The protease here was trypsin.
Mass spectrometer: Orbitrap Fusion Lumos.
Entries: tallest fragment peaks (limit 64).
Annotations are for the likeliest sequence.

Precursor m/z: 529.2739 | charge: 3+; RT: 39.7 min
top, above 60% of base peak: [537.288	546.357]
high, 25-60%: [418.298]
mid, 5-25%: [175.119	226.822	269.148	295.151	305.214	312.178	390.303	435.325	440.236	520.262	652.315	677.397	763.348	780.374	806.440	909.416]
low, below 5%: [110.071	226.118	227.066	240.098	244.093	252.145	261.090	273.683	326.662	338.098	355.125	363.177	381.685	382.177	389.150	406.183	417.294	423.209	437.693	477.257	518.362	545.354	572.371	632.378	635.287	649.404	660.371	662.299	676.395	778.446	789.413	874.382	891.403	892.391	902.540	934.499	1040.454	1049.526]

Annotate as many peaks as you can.
175.119 -> y1 +R, 312.178 -> y2 +H, 440.236 -> y3 +Q, 537.288 -> y4 +P, 269.148 -> y4 2+, 652.315 -> y5 +D, 326.662 -> y5 2+, 780.374 -> y6 +Q, 909.416 -> y7 +E, 1040.454 -> y8 +M, 418.298 -> b1 +(tmtpro)-L, 546.357 -> b2 +Q, 677.397 -> b3 +M, 806.440 -> b4 +E, 934.499 -> b5 +Q, 1049.526 -> b6 +D, 295.151 -> y2-NH3, 423.209 -> y3-NH3, 520.262 -> y4-NH3, 635.287 -> y5-NH3, 763.348 -> y6-NH3, 381.685 -> y6-H2O 2+, 382.177 -> y6-NH3 2+, 891.403 -> y7-H2O, 892.391 -> y7-NH3, 660.371 -> b3-NH3, 789.413 -> b4-NH3, 390.303 -> a1, 518.362 -> a2, 649.404 -> a3, 778.446 -> a4, 226.118 -> PQ internal, 244.093 -> QD internal, 261.090 -> ME internal, 363.177 -> PQH internal, 389.150 -> QME internal, 110.071 -> immonium H, 305.214 -> whole tag

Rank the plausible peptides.
(tmtpro)-LQMEQDPQHR [secure, 99%]

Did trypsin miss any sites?
None present.